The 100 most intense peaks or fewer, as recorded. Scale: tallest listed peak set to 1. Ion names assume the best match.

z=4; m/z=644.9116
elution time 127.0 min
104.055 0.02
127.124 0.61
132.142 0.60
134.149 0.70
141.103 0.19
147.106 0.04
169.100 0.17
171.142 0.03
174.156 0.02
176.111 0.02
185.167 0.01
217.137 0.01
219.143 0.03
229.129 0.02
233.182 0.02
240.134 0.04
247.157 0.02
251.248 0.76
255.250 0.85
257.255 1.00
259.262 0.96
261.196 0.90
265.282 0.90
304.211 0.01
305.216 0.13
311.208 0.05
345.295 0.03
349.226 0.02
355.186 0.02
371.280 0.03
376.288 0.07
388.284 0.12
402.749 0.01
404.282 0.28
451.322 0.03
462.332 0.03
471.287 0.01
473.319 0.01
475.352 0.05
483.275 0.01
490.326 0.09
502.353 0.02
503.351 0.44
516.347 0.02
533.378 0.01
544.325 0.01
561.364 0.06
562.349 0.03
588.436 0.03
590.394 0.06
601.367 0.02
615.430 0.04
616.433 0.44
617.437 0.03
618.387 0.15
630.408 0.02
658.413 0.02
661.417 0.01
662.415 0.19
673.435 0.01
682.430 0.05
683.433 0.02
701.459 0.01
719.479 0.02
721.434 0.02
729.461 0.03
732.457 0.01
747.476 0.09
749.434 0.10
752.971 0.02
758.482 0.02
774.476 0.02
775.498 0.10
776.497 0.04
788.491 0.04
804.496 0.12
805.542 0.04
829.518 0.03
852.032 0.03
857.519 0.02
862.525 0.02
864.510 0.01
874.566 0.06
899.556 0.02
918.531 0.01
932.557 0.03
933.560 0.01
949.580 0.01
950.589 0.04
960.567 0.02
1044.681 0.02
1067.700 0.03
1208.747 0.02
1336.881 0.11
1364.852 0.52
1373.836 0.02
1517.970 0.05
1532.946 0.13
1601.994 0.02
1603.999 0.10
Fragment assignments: y1 at 451.322; y3 at 662.415; y4 at 775.498; y5 at 874.566; y7 at 1044.681; b1 at 404.282; b2 at 503.351; b3 at 616.433; b4 at 747.476; b5 at 804.496; b7 at 932.557; b8 at 1364.852; b10 at 1532.946; b12^2 at 852.032; y2-H2O at 516.347; b4-H2O at 729.461; b6-H2O at 857.519; a1 at 376.288; a2 at 475.352; a3 at 588.436; a4 at 719.479; a5 at 776.497; int. PAA at 240.134; int. AGK[TMTpro] at 561.364; int. GAGK[TMTpro] at 618.387; M immonium at 104.055; intact tag at 305.216; reporter ion at 127.124; reporter ion at 132.142; reporter ion at 134.149; b3 isotope at 617.437; b7 isotope at 933.560
Shortlist: {"[TMTpro]-VVIMGAGK[TMTpro]PAAVVLQT[Dehydrated]K[TMTpro]": "90%"}
Mods: a TMTpro tag on the N-terminus, a TMTpro tag on K8, dehydration on T16 and a TMTpro tag on K17 | Formula: C100[13C]21H209N23[15N]6O28S | Theoretical neutral mass: 2575.6069 Da | Intensity explained: 41% | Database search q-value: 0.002 | Observed mass: 2575.617 Da | Stretches of unproven order: A6-G7, P9-A10, A11-V12, Q15-T16

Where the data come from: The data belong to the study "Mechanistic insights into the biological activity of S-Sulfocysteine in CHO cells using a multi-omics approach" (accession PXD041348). Biological source: Cricetulus griseus. Recorded for this sample: run type: fraction series; strain: CHO-K1 GS; material: cells; extract: tryptic peptides, high pH reversed-phase fraction; fraction: fraction 4. The protease used was trypsin. The instrument in this experiment was timsTOF Pro.